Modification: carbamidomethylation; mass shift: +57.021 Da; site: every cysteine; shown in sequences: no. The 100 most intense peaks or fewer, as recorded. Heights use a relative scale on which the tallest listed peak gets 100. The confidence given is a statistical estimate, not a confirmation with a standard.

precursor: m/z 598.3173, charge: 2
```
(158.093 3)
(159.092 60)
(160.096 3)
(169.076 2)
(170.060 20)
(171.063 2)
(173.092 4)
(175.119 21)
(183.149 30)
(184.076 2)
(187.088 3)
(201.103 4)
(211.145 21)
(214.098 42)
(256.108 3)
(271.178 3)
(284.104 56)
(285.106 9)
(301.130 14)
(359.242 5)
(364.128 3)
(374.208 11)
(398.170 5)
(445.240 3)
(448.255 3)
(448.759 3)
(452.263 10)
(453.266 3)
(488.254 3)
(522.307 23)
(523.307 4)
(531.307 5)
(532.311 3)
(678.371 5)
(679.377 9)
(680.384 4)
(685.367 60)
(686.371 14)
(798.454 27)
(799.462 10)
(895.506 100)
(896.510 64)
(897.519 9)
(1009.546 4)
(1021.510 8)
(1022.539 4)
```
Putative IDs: {"WNPLYYAIR": "firm"}
Mods: none | Formula: C59H82N14O13 | Calculated monoisotopic mass: 1194.6186 Da | Mass error: +1.2 ppm | Cleavages seen: 7 of 8 | Source protein: Nitrite oxidoreductase beta subunit (nxrB, U6BLS7)
Peaks accounted for: 895.506 is y7, 896.510 is y7 iso1, 685.367 is y5, 159.092 is imm W, 284.104 is b2-NH3, 183.149 is internal PL-CO, 798.454 is y6, 522.307 is y4, 175.119 is y1, 211.145 is internal PL, 686.371 is y5 iso1, 301.130 is b2, 374.208 is internal PLY, 799.462 is y6 iso1, 897.519 is y7 iso2, 285.106 is b2-NH3 iso1, 1021.510 is b8, 359.242 is y3, 398.170 is internal YYA, 1009.546 is y8, 523.307 is y4 iso1, 160.096 is imm W iso1, 158.093 is y1-NH3, 488.254 is internal NPLY, 271.178 is y2-NH3, 448.255 is y7 2+, 448.759 is y7 2+ iso1

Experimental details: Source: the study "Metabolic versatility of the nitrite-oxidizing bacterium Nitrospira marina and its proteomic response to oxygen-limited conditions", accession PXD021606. The biological source of the sample is Nitrospira marina Nb-295. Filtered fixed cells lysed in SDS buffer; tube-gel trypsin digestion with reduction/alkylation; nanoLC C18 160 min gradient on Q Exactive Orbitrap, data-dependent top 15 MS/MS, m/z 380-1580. Experimental condition: strain: Nb-295; material: cells. Peptides were generated by digestion with trypsin. Instrument of acquisition: Q Exactive.